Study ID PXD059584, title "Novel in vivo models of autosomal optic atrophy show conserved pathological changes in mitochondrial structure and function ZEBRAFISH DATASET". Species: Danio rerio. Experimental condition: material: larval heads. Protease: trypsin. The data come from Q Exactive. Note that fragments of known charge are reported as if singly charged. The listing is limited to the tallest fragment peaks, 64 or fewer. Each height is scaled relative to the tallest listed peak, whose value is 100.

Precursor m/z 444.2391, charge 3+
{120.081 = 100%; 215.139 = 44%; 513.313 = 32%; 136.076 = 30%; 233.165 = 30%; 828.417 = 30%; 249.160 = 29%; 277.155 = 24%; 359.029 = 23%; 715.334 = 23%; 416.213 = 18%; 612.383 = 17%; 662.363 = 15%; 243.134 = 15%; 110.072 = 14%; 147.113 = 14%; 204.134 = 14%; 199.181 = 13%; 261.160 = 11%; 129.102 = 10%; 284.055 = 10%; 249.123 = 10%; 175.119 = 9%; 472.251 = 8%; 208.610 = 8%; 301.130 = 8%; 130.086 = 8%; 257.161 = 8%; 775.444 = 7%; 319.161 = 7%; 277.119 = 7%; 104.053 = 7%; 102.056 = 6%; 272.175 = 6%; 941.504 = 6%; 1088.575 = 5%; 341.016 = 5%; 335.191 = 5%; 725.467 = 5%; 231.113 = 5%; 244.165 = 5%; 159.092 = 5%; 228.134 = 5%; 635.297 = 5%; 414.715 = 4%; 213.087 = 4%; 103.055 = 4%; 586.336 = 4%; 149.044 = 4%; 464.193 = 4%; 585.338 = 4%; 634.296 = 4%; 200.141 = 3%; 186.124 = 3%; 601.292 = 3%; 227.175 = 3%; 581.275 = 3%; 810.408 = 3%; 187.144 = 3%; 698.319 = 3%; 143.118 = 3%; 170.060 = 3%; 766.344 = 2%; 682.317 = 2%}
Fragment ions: {"y1+ +K": 147.11, "y3+ +ST": 335.19, "y4+ +H": 472.25, "y5+ +E": 601.29, "y6+ +N": 715.33, "y7+ +L": 828.42, "y7++": 414.72, "y8+ +L": 941.50, "y9+ +F": 1088.58, "b2+ +LE": 243.13, "y1-H2O+": 129.10, "y1-NH3+": 130.09, "y3-H2O++": 159.09, "y6-NH3+": 698.32, "y7-H2O+": 810.41, "a2+": 215.14, "imm. E": 102.06, "imm. H": 110.07, "imm. F": 120.08}
Suggested sequence: LEFLLNEHSTK [firm, 99%]
Formula: C60H95N15O19; Calculated mass: 1329.6929 Da; Share of listed intensity explained: 42%; Backbone bonds with an ion: 8 of 10; Organism: Danio rerio; Measured neutral mass: 1329.695 Da; Residues whose order the peaks leave open: L1-E2, S9-T10